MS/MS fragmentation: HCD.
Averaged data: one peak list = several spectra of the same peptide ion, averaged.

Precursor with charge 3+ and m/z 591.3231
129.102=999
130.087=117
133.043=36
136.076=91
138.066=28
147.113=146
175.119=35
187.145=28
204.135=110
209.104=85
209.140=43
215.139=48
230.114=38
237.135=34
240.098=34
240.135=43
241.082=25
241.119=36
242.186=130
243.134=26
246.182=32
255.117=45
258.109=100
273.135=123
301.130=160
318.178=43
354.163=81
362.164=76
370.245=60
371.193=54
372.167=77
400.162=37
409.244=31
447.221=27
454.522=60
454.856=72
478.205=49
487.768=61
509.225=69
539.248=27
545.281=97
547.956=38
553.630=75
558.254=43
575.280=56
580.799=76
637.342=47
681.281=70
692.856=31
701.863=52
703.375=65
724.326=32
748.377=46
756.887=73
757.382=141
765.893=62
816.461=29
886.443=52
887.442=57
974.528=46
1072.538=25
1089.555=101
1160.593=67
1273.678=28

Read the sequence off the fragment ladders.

Neutral mass 1770.947 Da (precursor m/z 591.3231, 3+).

y series from the C-terminal end, starting value H2O + H+ (19.018):
y1 147.113: +128.095 = K
y2 204.135: +57.022 = G
y3 318.178: +114.043 = N
y4 447.221: +129.043 = E
y5 575.280: +128.059 = Q
y6 703.375: +128.095 = K
y7 816.461: +113.086 = L/I
y9 974.528: +158.067 = maybe A + S, or G + T; order not shown
y10 1089.555: +115.027 = a gap consistent with D
y11 1160.593: +71.038 = A
y12 1273.678: +113.085 = L/I
Subtracting the last y ion from MH+: 498.28 = a gap (residues unknown)

b ions in order from the N-terminus, measured from a proton (1.007):
b2 242.186: +241.179 = maybe K + L/I; order not shown
b3 370.245: +128.059 = Q

b 370.245 plus y 1273.678 differs from the neutral mass plus two protons by 129.04 = E

Reading, N- to C-terminus: <241.179>QELA<115.027><158.067>LKQENGK (unresolved stretches are given as masses). L is written for L/I.

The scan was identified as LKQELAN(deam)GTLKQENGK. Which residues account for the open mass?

Gap 241.179 -> LK (241.179)
Gap 115.027 -> N(deam) (115.027)
Gap 158.067 -> GT (158.069)
Peptide mass: 1770.948 Da (calculated).

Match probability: 99%
Annotated peaks:
ion	m/z
y1-18	129.10
y1-17	130.09
y1	147.11
y2	204.14
b2	242.19
y3	318.18
b3	370.25
internal-QEL	371.19
y4	447.22
y9(2+)	487.77
y10(2+)	545.28
y15(3+)	553.63
y5-17	558.25
y5	575.28
y11(2+)	580.80
y12(2+)	637.34
y13-18(2+)	692.86
y13(2+)	701.86
y6	703.38
y14-18(2+)	756.89
y14-17(2+)	757.38
y14(2+)	765.89
y7	816.46
y9	974.53
y10-17	1072.54
y10	1089.56
y11	1160.59
y12	1273.68